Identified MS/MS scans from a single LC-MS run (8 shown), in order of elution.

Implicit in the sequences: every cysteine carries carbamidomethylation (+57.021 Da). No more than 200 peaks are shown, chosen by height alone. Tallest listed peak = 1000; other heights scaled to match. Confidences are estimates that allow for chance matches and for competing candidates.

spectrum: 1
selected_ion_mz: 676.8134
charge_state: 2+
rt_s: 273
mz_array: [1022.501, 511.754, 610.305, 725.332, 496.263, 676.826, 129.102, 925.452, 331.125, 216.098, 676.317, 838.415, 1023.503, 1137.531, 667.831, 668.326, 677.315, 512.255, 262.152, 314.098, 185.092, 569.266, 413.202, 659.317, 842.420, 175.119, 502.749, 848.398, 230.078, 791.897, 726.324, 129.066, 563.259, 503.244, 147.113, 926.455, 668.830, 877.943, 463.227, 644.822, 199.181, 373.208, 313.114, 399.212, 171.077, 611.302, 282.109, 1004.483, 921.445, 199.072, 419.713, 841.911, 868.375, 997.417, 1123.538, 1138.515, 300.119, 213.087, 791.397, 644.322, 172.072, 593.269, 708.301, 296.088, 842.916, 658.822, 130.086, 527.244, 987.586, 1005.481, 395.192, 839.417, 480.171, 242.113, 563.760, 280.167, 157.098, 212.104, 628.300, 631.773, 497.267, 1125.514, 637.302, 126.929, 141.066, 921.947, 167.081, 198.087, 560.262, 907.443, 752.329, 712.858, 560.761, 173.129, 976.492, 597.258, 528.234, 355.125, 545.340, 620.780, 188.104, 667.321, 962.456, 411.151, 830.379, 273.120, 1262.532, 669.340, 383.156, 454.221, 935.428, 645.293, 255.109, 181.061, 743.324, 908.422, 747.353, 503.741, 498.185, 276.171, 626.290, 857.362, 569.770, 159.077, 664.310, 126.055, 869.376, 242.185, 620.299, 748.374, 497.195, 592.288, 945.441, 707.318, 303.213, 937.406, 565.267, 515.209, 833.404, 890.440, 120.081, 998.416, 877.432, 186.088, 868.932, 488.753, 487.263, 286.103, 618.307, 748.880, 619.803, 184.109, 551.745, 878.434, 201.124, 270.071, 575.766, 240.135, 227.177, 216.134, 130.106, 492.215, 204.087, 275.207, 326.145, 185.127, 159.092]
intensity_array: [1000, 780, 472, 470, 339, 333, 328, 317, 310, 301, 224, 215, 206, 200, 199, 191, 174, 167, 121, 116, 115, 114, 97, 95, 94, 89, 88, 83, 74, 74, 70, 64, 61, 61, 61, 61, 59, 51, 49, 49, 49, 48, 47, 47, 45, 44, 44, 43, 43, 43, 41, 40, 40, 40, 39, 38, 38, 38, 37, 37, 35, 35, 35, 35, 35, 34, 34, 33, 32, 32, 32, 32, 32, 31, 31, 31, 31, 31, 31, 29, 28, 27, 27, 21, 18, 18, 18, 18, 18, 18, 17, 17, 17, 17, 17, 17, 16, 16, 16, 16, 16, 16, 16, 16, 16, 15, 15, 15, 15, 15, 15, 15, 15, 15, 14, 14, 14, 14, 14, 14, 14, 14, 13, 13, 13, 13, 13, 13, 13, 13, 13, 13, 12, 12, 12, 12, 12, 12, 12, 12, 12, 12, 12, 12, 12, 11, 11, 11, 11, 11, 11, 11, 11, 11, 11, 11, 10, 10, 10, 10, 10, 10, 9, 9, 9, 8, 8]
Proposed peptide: TNDPSIDNPHSR (0.99)
Formula: C54H85N19O22 | Calculated mass: 1351.6117 Da | Bond coverage: 11 of 11 | Residues whose order the peaks leave open: none
Ion assignments:
157.098,internal PS-CO
167.081,internal PS-H2O
173.129,internal SI-CO
175.119,y1
184.109,internal NP-CO
185.092,internal PS
188.104,a2
198.087,b2-H2O
199.072,b2-NH3
201.124,internal SI
212.104,internal NP
213.087,internal DP
216.098,b2
230.078,internal ND
262.152,y2
282.109,internal DPS-H2O
300.119,internal DPS
313.114,b3-H2O
314.098,b3-NH3
331.125,b3
399.212,y3
411.151,b4-NH3
413.202,internal DPSI
419.713,y7++
454.221,y8-H2O++
463.227,y8++
496.263,y4
497.195,b5-H2O
497.267,y4 M+1
498.185,b5-NH3
502.749,y9-H2O++
503.244,y9-NH3++
503.741,y9-NH3++ M+1
511.754,y9++
512.255,y9++ M+1
515.209,b5
527.244,internal PSIDN
560.262,y10-H2O++
560.761,y10-H2O++ M+1
569.266,y10++
569.770,y10++ M+1
610.305,y5
626.290,y11++
628.300,b6
707.318,y6-H2O
708.301,y6-NH3
725.332,y6
743.324,b7
838.415,y7
839.417,y7 M+1
857.362,b8
907.443,y8-H2O
908.422,y8-NH3
925.452,y8
926.455,y8 M+1
1004.483,y9-H2O
1005.481,y9-H2O M+1
1022.501,y9
1023.503,y9 M+1
1137.531,y10

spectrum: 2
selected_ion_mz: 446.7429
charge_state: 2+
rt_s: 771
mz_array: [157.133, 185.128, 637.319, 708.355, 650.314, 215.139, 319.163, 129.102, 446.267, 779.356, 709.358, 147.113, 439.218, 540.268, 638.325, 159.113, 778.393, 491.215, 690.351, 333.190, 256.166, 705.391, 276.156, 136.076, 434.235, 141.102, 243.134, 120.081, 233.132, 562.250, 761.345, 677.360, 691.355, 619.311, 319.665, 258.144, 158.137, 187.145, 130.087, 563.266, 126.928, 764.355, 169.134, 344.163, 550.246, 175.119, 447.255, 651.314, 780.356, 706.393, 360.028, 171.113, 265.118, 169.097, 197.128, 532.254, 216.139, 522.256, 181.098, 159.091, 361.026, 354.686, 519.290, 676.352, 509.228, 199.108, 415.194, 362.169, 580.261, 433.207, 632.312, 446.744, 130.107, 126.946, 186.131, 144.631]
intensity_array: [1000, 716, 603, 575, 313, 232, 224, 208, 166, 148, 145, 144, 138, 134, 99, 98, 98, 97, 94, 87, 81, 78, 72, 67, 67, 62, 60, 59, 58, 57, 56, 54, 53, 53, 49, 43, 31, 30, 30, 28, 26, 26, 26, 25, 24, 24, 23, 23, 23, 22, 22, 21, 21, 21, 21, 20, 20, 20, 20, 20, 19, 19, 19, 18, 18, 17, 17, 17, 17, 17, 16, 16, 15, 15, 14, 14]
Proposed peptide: ALAPTYEK (0.99)
Formula: C41H65N9O13 | Calculated mass: 891.4702 Da | Bond coverage: 6 of 7 | Residues whose order the peaks leave open: A1-L2
Ion assignments:
129.102,y1-H2O
130.087,y1-NH3
130.107,y1-H2O M+1
136.076,imm Y
141.102,internal AP-CO
147.113,y1
157.133,a2
158.137,a2 M+1
169.097,internal AP
171.113,internal PT-CO
181.098,internal PT-H2O
185.128,b2
186.131,b2 M+1
199.108,internal PT
256.166,b3
258.144,y2-H2O
265.118,internal TY
276.156,y2
319.163,y5++
319.665,y5++ M+1
344.163,internal PTY-H2O
354.686,y6++
362.169,internal PTY
433.207,internal APTY
439.218,y3
446.744,parent++
491.215,internal PTYE
522.256,y4-H2O
540.268,y4
619.311,y5-H2O
637.319,y5
638.325,y5 M+1
690.351,y6-H2O
691.355,y6-H2O M+1
708.355,y6
709.358,y6 M+1

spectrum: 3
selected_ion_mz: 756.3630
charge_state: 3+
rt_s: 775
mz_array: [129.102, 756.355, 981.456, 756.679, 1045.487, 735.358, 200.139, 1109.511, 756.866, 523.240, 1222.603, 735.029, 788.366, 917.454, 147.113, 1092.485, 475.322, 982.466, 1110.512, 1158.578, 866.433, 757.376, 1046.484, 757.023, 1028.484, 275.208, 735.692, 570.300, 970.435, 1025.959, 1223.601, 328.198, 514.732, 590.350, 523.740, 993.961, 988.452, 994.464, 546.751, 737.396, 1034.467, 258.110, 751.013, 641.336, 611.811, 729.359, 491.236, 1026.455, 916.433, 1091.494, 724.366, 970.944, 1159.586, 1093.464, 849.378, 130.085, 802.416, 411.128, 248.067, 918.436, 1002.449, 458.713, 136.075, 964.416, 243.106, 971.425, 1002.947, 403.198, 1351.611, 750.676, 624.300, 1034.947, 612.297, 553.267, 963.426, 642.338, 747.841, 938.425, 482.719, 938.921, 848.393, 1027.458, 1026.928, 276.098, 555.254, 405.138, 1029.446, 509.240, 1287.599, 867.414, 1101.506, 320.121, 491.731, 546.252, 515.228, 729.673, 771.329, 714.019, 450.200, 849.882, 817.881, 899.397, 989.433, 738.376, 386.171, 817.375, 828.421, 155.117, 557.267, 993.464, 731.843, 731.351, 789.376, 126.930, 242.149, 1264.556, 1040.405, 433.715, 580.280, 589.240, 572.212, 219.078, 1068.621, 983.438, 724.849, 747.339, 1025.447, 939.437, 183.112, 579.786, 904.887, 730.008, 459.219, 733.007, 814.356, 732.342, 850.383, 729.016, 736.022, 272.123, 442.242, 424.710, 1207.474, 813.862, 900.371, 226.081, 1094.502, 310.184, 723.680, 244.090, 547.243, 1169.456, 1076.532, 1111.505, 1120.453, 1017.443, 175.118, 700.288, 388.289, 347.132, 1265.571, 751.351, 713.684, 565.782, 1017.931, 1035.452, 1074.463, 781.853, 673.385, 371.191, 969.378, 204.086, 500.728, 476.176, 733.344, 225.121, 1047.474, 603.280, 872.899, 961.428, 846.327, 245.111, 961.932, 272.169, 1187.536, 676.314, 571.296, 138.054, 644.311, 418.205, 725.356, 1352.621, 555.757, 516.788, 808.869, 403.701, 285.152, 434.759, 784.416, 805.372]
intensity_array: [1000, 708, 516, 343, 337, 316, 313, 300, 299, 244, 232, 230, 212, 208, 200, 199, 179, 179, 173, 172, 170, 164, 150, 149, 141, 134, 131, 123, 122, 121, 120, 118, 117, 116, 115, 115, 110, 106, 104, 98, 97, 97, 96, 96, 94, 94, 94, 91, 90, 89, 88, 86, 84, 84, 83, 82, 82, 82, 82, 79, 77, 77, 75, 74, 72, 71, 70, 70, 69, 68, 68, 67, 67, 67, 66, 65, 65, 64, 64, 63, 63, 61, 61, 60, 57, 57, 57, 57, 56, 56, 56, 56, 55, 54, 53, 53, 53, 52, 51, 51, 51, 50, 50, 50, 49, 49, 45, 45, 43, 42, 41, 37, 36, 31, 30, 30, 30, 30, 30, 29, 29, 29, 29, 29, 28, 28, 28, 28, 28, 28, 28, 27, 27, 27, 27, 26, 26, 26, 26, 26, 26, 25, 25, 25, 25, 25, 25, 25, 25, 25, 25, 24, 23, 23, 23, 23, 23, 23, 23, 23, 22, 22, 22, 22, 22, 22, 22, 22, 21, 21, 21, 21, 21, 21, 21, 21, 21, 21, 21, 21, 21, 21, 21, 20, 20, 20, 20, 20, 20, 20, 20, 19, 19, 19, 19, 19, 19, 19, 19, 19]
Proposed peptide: AKQNQAM(ox)QELQDEM(ox)DSLKK (0.99)
Formula: C91H155N27O36S2 | Calculated mass: 2266.0569 Da | Bond coverage: 17 of 18 | Residues whose order the peaks leave open: A1-K2
Ion assignments:
129.102,y1-H2O
130.085,y1-NH3
147.113,y1
183.112,b2-NH3
200.139,b2
219.078,internal AM(ox)
242.149,internal LQ
258.110,internal QE
275.208,y2
310.184,b3-H2O
328.198,b3
371.191,internal QEL
386.171,b7-NH3++
388.289,y3
424.710,y7-H2O++
433.715,y7++
442.242,b4
450.200,b8-NH3++
458.713,b8++
459.219,b8++ M+1
475.322,y4
482.719,y8-NH3++
491.236,y8++
514.732,b9-NH3++
523.240,b9++
523.740,b9++ M+1
546.252,y9-H2O++
546.751,y9-NH3++
553.267,b5-NH3
555.254,y9++
555.757,y9++ M+1
570.300,b5
579.786,b10++
590.350,y5
603.280,y10-NH3++
611.811,y10++
624.300,b6-NH3
641.336,b6
642.338,b6 M+1
673.385,y6-CH4SO
676.314,y11++
731.351,y12-H2O++
731.843,y12-NH3++
732.342,y12-NH3++ M+1
735.029,parent-CH4SO+++
735.358,parent-CH4SO+++ M+1
735.692,parent-CH4SO+++ M+2
736.022,parent-CH4SO+++ M+3
737.396,y6
750.676,parent-NH3+++
751.013,parent-NH3+++ M+1
751.351,parent-NH3+++ M+2
756.355,parent+++
788.366,b7
789.376,b7 M+1
805.372,y13-NH3++
813.862,y13++
849.378,y14++
849.882,y14++ M+1
850.383,y14++ M+2
866.433,y7
899.397,b8-NH3
916.433,b8
917.454,y8-CH4SO
961.428,y16-H2O++
961.932,y16-H2O++ M+1
963.426,y8-H2O
964.416,y8-NH3
970.435,y16++
970.944,y16++ M+1
981.456,y8
982.466,y8 M+1
1025.447,y17-H2O++
1025.959,y17-NH3++
1026.455,y17-NH3++ M+1
1034.467,y17++
1045.487,b9
1046.484,b9 M+1
1091.494,y9-H2O
1092.485,y9-NH3
1109.511,y9
1110.512,y9 M+1
1158.578,b10
1159.586,b10 M+1
1222.603,y10
1223.601,y10 M+1

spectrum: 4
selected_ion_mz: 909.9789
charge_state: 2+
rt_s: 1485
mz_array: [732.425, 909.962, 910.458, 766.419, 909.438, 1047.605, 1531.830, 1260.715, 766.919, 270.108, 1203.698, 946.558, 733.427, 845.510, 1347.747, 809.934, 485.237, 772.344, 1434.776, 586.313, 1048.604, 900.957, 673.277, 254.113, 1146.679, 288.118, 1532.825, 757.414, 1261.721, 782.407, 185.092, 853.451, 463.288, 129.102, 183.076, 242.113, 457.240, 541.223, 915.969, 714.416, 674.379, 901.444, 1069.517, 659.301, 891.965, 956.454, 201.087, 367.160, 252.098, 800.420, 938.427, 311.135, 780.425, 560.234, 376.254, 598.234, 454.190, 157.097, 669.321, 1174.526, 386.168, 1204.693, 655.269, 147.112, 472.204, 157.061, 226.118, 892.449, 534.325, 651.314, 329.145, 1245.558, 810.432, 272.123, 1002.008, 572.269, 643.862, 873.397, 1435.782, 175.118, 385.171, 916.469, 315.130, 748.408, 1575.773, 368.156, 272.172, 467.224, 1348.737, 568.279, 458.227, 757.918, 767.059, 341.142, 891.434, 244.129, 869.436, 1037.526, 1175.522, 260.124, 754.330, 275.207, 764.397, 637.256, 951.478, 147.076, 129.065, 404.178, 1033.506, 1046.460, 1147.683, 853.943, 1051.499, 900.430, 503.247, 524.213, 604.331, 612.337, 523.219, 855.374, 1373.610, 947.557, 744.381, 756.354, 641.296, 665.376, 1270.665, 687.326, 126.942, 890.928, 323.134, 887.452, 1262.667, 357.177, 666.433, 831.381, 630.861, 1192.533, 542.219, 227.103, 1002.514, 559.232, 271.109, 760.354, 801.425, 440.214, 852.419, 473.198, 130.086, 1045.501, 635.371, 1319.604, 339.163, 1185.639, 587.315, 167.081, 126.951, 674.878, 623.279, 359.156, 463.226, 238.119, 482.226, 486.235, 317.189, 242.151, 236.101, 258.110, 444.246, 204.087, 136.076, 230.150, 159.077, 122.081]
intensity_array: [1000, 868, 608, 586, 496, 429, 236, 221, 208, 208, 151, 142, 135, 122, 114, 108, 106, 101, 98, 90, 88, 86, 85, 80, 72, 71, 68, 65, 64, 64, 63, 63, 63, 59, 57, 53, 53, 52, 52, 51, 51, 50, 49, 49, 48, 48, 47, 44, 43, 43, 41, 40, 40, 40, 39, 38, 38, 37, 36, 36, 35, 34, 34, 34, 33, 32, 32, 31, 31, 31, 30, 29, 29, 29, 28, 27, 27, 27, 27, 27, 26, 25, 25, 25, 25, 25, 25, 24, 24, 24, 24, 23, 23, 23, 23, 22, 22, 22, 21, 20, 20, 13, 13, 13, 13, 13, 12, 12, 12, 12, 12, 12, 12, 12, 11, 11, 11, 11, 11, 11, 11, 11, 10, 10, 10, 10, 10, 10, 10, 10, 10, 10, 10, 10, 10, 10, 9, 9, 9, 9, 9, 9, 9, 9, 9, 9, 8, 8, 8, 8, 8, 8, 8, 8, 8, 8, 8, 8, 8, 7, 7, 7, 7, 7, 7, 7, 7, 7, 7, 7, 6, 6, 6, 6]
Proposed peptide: (ac)-ASSPSSGGVTTIPTASTKK (0.99)
Formula: C76H131N21O30 | Calculated mass: 1817.9371 Da | Bond coverage: 18 of 18 | Residues whose order the peaks leave open: none
Ion assignments:
129.102,y1-H2O
130.086,y1-NH3
147.112,y1
157.097,internal GV
159.077,internal AS
167.081,internal SP-H2O
183.076,b2-H2O
185.092,internal SP
201.087,b2
230.150,internal TK
254.113,internal SSP-H2O
260.124,a3
270.108,b3-H2O
271.109,b3-H2O M+1
272.123,internal SSP
275.207,y2
288.118,b3
329.145,internal PSSG
357.177,a4
359.156,internal SSPS
367.160,b4-H2O
376.254,y3
385.171,b4
386.168,internal PSSGG
454.190,b5-H2O
458.227,internal PTAST
463.288,y4
472.204,b5
485.237,internal PSSGGV
534.325,y5
541.223,b6-H2O
559.232,b6
630.861,y13++
635.371,y6
655.269,b8-H2O
665.376,y14-H2O++
673.277,b8
674.379,y14++
674.878,y14++ M+1
714.416,y7-H2O
732.425,y7
733.427,y7 M+1
754.330,b9-H2O
757.414,y16-H2O++
757.918,y16-H2O++ M+1
766.419,y16++
766.919,y16++ M+1
772.344,b9
809.934,y17++
810.432,y17++ M+1
845.510,y8
853.451,y18++
855.374,b10-H2O
873.397,b10
946.558,y9
947.557,y9 M+1
1047.605,y10
1048.604,y10 M+1
1069.517,b12-H2O
1146.679,y11
1147.683,y11 M+1
1203.698,y12
1204.693,y12 M+1
1260.715,y13
1261.721,y13 M+1
1347.747,y14
1434.776,y15
1435.782,y15 M+1
1531.830,y16
1532.825,y16 M+1

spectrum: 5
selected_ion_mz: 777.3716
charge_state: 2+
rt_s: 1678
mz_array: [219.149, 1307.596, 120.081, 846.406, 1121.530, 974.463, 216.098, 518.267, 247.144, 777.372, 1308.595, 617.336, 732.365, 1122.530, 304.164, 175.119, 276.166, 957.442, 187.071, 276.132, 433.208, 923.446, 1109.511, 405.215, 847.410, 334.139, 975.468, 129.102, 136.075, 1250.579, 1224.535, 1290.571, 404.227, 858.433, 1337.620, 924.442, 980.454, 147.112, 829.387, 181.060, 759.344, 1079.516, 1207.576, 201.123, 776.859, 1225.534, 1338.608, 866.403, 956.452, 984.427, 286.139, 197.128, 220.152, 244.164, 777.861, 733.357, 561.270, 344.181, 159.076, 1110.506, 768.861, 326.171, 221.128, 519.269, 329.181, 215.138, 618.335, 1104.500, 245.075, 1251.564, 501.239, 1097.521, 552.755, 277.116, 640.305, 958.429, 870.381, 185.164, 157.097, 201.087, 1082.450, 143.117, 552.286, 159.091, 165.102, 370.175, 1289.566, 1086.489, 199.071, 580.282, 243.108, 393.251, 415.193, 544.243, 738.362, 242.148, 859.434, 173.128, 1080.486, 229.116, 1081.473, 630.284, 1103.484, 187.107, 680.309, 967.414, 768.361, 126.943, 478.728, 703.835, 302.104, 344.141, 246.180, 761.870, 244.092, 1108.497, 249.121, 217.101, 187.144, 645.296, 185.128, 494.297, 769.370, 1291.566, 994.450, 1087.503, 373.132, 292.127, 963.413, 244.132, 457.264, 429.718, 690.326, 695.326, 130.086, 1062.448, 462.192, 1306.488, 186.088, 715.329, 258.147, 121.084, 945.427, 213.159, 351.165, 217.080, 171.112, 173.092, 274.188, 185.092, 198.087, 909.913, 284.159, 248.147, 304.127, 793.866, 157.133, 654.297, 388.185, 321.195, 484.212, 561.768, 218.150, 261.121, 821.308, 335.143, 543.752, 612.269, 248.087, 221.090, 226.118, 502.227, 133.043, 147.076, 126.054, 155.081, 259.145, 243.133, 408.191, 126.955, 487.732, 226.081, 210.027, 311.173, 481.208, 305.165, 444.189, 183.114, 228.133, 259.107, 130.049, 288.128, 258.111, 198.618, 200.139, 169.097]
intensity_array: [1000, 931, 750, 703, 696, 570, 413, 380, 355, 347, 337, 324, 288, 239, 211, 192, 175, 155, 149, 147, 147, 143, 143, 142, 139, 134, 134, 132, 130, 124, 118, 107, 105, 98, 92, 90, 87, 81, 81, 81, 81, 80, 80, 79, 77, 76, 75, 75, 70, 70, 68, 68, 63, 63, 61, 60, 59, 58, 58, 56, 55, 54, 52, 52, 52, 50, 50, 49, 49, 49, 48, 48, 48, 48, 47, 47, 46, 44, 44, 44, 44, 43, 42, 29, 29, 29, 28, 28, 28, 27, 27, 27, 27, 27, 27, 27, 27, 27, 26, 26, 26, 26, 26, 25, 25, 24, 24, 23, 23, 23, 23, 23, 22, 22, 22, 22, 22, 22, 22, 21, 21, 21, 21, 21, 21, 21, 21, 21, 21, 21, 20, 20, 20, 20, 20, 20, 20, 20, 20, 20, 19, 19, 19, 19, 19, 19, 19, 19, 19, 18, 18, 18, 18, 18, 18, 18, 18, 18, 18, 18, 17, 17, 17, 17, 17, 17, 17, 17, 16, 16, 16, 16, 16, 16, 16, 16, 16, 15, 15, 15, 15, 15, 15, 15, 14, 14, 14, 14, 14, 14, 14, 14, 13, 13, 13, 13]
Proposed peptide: FVGEFQNDVNQTR (0.99)
Formula: C67H100N20O23 | Calculated mass: 1552.7270 Da | Bond coverage: 12 of 12 | Residues whose order the peaks leave open: none
Ion assignments:
120.081,imm F
121.084,imm F M+1
129.102,internal VG-CO
157.097,internal VG
159.076,internal GE-CO
175.119,y1
187.071,internal GE
219.149,a2
220.152,a2 M+1
243.108,internal QN
247.144,b2
248.147,b2 M+1
249.121,internal EF-CO
259.107,internal EF-H2O
276.132,internal FQ
276.166,y2
277.116,internal EF
286.139,internal VGE
304.164,b3
305.165,b3 M+1
334.139,internal GEF
335.143,internal GEF M+1
404.227,y3
405.215,a4
415.193,b4-H2O
433.208,b4
478.728,y8-H2O++
487.732,y8++
501.239,y4-NH3
518.267,y4
519.269,y4 M+1
552.755,y9-NH3++
561.270,y9++
561.768,y9++ M+1
580.282,b5
617.336,y5
618.335,y5 M+1
645.296,y11-H2O++
654.297,y11++
690.326,b6-H2O
695.326,y12-NH3++
703.835,y12++
715.329,y6-NH3
732.365,y6
768.361,parent-H2O++
768.861,parent-NH3++
769.370,parent-NH3++ M+1
777.372,parent++
846.406,y7
847.410,y7 M+1
956.452,y8-H2O
957.442,y8-NH3
974.463,y8
975.468,y8 M+1
1104.500,y9-NH3
1121.530,y9
1122.530,y9 M+1
1250.579,y10
1290.571,y11-NH3
1291.566,y11-NH3 M+1
1307.596,y11
1308.595,y11 M+1

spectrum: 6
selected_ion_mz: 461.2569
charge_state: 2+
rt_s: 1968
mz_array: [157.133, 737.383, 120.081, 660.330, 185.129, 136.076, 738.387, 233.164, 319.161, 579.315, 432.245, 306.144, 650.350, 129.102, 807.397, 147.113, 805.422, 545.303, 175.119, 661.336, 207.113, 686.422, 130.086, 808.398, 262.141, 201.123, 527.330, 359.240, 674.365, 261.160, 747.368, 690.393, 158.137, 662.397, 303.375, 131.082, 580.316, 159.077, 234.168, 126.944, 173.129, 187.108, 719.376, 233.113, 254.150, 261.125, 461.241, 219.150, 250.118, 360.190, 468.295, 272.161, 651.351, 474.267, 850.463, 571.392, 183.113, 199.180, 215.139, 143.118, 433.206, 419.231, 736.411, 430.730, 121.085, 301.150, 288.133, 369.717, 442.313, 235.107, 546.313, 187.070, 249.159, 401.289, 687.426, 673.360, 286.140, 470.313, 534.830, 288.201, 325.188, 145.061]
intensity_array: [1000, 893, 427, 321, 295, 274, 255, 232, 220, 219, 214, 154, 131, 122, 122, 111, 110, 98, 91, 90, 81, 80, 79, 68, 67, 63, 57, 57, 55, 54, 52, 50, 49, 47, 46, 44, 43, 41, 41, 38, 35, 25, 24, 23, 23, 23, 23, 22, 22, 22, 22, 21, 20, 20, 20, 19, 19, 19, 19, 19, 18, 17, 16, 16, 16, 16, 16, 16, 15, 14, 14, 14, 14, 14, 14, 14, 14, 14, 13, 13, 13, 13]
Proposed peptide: ALSAFLGDK (0.99)
Formula: C42H68N10O13 | Calculated mass: 920.4967 Da | Bond coverage: 8 of 8 | Residues whose order the peaks leave open: none
Ion assignments:
120.081,imm F
121.085,imm F M+1
129.102,y1-H2O
130.086,y1-NH3
131.082,internal SA-CO
147.113,y1
157.133,a2
158.137,a2 M+1
159.077,internal SA
173.129,internal LS-CO
183.113,internal LS-H2O
185.129,b2
201.123,internal LS
233.164,internal FL-CO
234.168,internal FL-CO M+1
254.150,b3-H2O
261.160,internal FL
262.141,y2
272.161,b3
286.140,internal LGD
288.133,internal SAF-H2O
301.150,y3-H2O
306.144,internal SAF
319.161,y3
325.188,b4-H2O
360.190,y7-H2O++
419.231,internal LSAF
432.245,y4
433.206,internal FLGD
579.315,y5
580.316,y5 M+1
650.350,y6
651.351,y6 M+1
719.376,y7-H2O
737.383,y7
738.387,y7 M+1
850.463,y8

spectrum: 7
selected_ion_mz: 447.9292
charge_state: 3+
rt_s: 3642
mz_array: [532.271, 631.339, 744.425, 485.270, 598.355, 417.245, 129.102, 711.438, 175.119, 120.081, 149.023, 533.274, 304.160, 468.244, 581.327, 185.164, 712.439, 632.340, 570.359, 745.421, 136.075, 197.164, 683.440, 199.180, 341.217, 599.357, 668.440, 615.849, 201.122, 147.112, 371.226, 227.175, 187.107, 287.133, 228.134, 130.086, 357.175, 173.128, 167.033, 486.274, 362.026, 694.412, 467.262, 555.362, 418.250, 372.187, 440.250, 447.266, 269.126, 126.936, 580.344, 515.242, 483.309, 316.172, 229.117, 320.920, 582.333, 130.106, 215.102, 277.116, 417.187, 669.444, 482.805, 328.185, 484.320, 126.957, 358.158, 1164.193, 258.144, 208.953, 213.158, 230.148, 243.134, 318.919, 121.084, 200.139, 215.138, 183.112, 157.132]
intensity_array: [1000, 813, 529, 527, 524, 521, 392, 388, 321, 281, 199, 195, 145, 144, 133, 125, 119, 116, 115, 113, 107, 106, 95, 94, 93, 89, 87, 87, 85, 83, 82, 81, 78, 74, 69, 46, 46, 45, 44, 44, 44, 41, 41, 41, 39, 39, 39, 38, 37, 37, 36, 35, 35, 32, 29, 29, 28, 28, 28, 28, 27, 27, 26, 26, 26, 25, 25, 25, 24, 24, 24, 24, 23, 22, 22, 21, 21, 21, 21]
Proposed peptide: KENLLLVDLER (0.99)
Formula: C59H104N16O19 | Calculated mass: 1340.7664 Da | Bond coverage: 9 of 10 | Residues whose order the peaks leave open: K1-E2
Ion assignments:
175.119,y1
185.164,internal LV-CO
187.107,internal VD-CO
199.180,internal LL-CO
200.139,internal NL-CO
201.122,internal DL-CO
213.158,internal LV
215.102,internal VD
215.138,internal LE-CO
227.175,internal LL
228.134,internal NL
229.117,internal DL
230.148,a2
243.134,internal LE
258.144,b2
287.133,y2-NH3
304.160,y2
316.172,y5++
328.185,internal LVD
341.217,internal NLL
357.175,internal ENL
358.158,internal DLE
372.187,b3
417.245,y3
418.250,y3 M+1
467.262,b4-H2O
468.244,b4-NH3
485.270,b4
486.274,b4 M+1
515.242,y4-NH3
532.271,y4
533.274,y4 M+1
570.359,a5
580.344,b5-H2O
581.327,b5-NH3
582.333,b5-NH3 M+1
598.355,b5
599.357,b5 M+1
631.339,y5
632.340,y5 M+1
683.440,a6
694.412,b6-NH3
711.438,b6
712.439,b6 M+1
744.425,y6

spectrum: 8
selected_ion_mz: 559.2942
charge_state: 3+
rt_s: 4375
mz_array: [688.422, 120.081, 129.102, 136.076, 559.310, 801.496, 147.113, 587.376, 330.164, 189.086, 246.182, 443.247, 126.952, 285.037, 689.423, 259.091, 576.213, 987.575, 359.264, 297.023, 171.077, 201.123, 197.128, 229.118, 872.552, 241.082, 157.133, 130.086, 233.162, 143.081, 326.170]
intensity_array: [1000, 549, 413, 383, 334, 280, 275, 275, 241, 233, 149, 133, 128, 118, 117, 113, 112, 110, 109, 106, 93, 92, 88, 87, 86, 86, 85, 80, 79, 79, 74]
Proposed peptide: STEEELDALTDLLVK (0.99)
Formula: C72H122N16O29 | Calculated mass: 1674.8564 Da | Bond coverage: 10 of 14 | Residues whose order the peaks leave open: S1-T2, D11-L12
Ion assignments:
129.102,y1-H2O
130.086,y1-NH3
147.113,y1
171.077,b2-H2O
189.086,b2
201.123,internal LD-CO
229.118,internal LD
241.082,internal EE-H2O
246.182,y2
259.091,internal EE
330.164,internal LTD
359.264,y3
443.247,internal LTDL
576.213,b5
587.376,y5
688.422,y6
689.423,y6 M+1
801.496,y7
872.552,y8
987.575,y9

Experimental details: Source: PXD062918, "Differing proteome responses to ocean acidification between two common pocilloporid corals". The sample was sourced from Stylophora pistillata. The study asks how two pocilloporid corals, Stylophora pistillata and Pocillopora damicornis, adjust their proteomes to ocean acidification. Colonies were kept for about two months in seawater at control (~480 ppm), moderate (~940 ppm) or high (~2800 ppm) pCO2, and whole-body tissue was analysed by label-free quantitative proteomics with three or more replicates per species and treatment. Experimental condition: material: whole body tissue; treatment: seawater pCO2 ~940 ppm; time: 62 days; medium: seawater at 28 C; method: Q Exactive HF, label-free. Cleaved with trypsin. These are HCD spectra.